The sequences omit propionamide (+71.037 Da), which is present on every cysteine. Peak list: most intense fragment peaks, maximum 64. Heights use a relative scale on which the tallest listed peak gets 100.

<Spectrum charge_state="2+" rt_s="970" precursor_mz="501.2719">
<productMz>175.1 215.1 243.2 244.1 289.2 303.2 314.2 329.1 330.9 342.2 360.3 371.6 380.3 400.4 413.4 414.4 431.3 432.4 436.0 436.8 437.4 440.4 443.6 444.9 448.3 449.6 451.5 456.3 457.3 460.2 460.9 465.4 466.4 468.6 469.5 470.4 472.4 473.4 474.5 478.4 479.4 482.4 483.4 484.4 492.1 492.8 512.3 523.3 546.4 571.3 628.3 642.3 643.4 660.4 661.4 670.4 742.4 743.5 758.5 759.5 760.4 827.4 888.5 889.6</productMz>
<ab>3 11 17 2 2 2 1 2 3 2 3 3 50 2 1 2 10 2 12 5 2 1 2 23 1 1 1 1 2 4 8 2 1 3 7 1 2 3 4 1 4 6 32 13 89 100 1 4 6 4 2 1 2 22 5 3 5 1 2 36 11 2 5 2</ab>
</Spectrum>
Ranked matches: {"IEVNDQKR": 0.99}
Mods: none; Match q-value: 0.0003; Observed mass: 1000.529 Da; Residues the ladder does not order: Q6-K7
Assigned peaks:
175.1: y(1)
215.1: a(2)
243.2: b(2)
330.9: y(5)(2+)
342.2: b(3)
380.3: y(6)(2+)
431.3: y(3)
432.4: y(3) 13C
436.0: y(7)-H2O(2+)
444.9: y(7)(2+)
492.1: p-H2O(2+)
546.4: y(4)
571.3: b(5)
643.4: y(5)-NH3
660.4: y(5)
661.4: y(5) 13C
742.4: y(6)-NH3
743.5: y(6)-NH3 13C
759.5: y(6)
760.4: y(6) 13C
888.5: y(7)
889.6: y(7) 13C

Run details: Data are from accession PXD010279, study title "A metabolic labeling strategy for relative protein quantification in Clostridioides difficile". The sample analysed here came from Clostridioides difficile 630. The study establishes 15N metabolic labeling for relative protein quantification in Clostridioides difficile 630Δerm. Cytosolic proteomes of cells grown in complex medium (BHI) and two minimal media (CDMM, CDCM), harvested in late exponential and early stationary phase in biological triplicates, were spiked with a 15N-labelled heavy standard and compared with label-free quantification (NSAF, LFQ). Cytosolic protein from sonicated cells, 14N sample mixed 1:1 with 15N heavy standard, SDS-PAGE with 10 gel slices, in-gel trypsin digestion, iRT peptides; nanoLC C18 80 min gradient, LTQ Orbitrap Velos Pro, top-20 DDA. Sample details: strain: 630Δerm; material: cells; extract: cytosolic protein fraction; medium: brain heart infusion (BHI) complex medium; time: late exponential phase; internal standard: 15N-labelled cells grown on 15N-CDCM. Digestion was done with trypsin. The mass spectrometer used was LTQ Orbitrap Velos, with CID as the fragmentation method. Fragments were measured at unit resolution, so match them within 0.5 m/z.